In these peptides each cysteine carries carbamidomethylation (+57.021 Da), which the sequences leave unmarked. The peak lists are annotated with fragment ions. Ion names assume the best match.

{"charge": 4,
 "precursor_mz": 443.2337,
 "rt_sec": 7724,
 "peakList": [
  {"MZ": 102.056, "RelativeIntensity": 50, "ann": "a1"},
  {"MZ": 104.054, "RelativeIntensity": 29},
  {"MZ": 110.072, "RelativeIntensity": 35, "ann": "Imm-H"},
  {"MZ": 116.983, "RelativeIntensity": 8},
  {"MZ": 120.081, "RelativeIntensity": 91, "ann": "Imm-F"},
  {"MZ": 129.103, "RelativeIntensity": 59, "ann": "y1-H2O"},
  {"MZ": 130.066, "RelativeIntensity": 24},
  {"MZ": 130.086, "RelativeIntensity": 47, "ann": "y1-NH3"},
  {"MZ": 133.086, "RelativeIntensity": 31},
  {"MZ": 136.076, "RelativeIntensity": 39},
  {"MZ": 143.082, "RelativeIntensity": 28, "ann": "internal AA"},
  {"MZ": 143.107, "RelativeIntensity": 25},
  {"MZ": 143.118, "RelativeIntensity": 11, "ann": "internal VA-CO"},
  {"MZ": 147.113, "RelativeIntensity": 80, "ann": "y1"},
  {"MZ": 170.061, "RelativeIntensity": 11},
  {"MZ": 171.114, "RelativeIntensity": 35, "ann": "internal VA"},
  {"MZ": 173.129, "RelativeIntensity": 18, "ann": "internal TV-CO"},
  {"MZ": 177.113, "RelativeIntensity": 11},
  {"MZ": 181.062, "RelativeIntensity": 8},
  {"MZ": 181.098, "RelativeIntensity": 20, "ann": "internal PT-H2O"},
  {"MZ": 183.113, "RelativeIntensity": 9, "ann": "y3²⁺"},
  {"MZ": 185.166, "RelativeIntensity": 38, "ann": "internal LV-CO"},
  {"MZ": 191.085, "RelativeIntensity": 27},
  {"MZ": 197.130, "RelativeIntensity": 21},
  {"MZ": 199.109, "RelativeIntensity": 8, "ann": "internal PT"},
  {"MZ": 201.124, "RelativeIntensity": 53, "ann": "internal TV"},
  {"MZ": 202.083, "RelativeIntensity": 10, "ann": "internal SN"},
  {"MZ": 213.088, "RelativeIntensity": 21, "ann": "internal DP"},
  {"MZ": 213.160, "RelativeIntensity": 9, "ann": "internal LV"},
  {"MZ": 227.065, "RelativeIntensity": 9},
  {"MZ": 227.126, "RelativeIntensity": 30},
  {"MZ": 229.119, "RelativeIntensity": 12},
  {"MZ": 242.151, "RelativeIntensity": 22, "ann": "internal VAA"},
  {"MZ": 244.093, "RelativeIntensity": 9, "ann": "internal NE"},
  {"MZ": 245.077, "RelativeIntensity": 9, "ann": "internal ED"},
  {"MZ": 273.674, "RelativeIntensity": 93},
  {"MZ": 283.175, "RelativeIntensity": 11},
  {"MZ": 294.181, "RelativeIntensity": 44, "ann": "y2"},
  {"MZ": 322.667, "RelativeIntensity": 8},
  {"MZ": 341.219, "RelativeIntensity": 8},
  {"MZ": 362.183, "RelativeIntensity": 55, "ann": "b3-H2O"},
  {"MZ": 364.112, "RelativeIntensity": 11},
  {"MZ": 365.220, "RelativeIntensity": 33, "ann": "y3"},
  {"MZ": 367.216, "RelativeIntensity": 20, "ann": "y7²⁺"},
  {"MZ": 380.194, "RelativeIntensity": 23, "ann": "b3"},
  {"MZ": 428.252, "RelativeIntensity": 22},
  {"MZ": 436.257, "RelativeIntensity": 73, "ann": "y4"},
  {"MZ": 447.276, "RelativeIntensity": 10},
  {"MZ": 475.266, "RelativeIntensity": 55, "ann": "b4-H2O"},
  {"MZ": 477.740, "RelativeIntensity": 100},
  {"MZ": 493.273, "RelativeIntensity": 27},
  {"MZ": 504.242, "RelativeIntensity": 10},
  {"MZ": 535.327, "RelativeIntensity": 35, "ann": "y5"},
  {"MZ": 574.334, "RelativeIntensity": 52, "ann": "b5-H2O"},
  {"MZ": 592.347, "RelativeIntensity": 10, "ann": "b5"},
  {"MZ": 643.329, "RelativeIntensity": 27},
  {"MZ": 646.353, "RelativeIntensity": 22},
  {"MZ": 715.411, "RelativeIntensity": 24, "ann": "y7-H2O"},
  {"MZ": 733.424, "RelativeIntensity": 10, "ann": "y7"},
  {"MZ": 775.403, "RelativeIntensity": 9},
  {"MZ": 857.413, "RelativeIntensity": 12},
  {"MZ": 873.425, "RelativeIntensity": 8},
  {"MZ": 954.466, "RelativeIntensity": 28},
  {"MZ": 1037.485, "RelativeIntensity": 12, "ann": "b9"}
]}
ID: EIHLVSNEDPTVAAFK, 99%
Elemental formula: C79H124N20O26 | Theoretical neutral mass: 1768.8996 Da | Error: +3.5 ppm | Explained intensity: 62% | Bonds covered: 8 of 15 | Species: Homo sapiens | Observed mass: 1768.906 Da

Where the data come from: Sample origin: Homo sapiens. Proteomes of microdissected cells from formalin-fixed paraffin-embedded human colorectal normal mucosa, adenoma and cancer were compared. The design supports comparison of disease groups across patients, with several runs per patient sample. Proteolytic enzyme: trypsin. Acquired with HCD fragmentation.